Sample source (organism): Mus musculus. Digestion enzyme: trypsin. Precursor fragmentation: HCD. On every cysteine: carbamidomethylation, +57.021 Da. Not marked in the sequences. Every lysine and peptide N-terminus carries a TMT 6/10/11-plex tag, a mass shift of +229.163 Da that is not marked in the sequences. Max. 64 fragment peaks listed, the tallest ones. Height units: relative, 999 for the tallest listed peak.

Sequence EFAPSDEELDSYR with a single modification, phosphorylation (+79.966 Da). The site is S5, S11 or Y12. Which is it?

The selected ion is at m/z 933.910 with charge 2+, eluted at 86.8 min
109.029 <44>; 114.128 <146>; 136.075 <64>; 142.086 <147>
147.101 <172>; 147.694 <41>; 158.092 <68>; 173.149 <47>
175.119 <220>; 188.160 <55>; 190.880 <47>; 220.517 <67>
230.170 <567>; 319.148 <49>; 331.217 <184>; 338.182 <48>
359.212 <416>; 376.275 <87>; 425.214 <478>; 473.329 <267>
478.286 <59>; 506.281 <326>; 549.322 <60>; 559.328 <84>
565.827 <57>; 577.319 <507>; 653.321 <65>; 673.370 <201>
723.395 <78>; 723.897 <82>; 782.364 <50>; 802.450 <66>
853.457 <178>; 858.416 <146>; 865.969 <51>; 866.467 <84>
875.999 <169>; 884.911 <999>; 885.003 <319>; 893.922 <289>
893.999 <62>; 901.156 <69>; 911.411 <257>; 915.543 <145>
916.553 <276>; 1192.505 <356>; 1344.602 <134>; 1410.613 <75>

Ion(s) y3 at 425.214, y5 at 653.321 and y7 at 911.411: match for S5, no match for S11. For y3 at 425.214, y5 at 653.321 and y7 at 911.411, S5 gives a match and placement on Y12 gives none. EFAPS(+79.97)DEELDSYR, with S5 as the site.

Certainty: 90%
Matched peaks:
175.119  y1
338.182  y2
425.214  y3
653.321  y5
782.364  y6
911.411  y7
359.212  b1
506.281  b2
577.319  b3
158.092  y1-NH3
1192.505  y10-H3PO4
1410.613  y12-H3PO4
858.416  b6-H3PO4
1344.602  b10-H3PO4
331.217  a1
478.286  a2
549.322  a3
884.911  precursor-H3PO4^2
136.075  Y immonium
230.170  cleaved tag